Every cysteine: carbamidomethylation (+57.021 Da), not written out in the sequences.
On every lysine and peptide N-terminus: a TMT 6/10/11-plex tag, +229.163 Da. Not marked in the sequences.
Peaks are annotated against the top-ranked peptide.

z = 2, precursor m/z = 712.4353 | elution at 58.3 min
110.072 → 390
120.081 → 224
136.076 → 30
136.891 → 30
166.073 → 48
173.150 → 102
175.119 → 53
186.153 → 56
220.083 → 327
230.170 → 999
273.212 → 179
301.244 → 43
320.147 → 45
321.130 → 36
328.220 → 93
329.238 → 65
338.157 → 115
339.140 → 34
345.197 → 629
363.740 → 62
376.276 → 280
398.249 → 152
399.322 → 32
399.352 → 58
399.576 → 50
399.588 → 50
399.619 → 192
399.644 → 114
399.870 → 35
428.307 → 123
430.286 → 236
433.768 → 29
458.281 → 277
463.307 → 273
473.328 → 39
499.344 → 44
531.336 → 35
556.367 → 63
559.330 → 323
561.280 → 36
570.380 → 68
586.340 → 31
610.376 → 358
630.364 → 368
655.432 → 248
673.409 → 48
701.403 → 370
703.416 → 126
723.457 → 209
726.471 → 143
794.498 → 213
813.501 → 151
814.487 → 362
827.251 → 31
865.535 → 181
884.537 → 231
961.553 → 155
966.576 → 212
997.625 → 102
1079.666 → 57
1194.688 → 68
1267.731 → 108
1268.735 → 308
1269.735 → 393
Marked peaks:
- 376.28: y(1)
- 463.31: y(2)
- 610.38: y(3)
- 723.46: y(4)
- 794.50: y(5)
- 865.54: y(6)
- 966.58: y(7)
- 1079.67: y(8)
- 345.20: b(1)
- 458.28: b(2)
- 559.33: b(3)
- 630.36: b(4)
- 701.40: b(5)
- 814.49: b(6)
- 961.55: b(7)
- 430.29: a(2)
- 531.34: a(3)
- 673.41: a(5)
- 120.08: imm. F
- 230.17: whole tag
First choice: DITAALFSK (near certain)
Formula: C60[13C]8H112N12[15N]2O18 | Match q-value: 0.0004 | Protein: WD and tetratricopeptide repeats protein 1 (Wdtc1, A6ISW4) | Protein's organism: Rattus norvegicus | Observed mass: 1422.856 Da | Stretches of unproven order: none

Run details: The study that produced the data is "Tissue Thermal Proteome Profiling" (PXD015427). Sample from Rattus norvegicus. The digesting enzyme was trypsin. Which instrument and fragmentation? Q Exactive and HCD.